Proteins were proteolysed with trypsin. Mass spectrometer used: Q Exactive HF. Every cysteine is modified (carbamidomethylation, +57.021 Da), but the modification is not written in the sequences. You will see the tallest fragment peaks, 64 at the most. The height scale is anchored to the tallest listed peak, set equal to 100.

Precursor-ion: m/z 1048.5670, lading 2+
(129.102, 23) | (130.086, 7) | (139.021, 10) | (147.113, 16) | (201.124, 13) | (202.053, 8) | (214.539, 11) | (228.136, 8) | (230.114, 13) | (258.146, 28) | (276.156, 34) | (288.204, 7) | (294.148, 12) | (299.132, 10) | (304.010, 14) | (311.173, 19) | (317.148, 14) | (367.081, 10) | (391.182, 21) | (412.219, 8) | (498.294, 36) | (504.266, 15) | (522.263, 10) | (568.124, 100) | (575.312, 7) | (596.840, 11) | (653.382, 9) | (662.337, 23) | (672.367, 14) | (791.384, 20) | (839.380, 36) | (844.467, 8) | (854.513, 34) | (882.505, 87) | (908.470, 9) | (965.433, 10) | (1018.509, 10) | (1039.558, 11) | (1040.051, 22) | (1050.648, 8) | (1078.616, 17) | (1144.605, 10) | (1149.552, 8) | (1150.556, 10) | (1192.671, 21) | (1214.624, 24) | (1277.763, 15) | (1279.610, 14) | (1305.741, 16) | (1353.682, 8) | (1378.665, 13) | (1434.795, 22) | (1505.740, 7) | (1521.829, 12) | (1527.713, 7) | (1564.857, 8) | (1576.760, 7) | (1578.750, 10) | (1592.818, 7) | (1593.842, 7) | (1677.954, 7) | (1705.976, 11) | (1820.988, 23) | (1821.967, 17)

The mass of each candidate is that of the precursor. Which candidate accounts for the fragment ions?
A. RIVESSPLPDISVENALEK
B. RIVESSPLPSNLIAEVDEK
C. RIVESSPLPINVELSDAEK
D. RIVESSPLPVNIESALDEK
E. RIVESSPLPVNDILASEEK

Chosen: D (RIVESSPLPVNIESALDEK).

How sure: 99%
Peak assignments: b8 = 882.505, y2 = 276.156, a8 = 854.513, y2-H2O = 258.146, y11 = 1214.624, y6 = 662.337, b17 = 1820.988, y1-H2O = 129.102, precursor-NH3²⁺ = 1040.051, b13 = 1434.795, y3 = 391.182, b11 = 1192.671, y7 = 791.384, internal PVN = 311.173, b10 = 1078.616, y1 = 147.113, b12 = 1305.741, a12 = 1277.763, y4 = 504.266, b6 = 672.367, b14 = 1521.829, precursor-H2O²⁺ = 1039.558, b11²⁺ = 596.840, y9 = 1018.509, b12²⁺ = 653.382, b16-H2O²⁺ = 844.467, internal NI = 228.136, y5 = 575.312, y1-NH3 = 130.086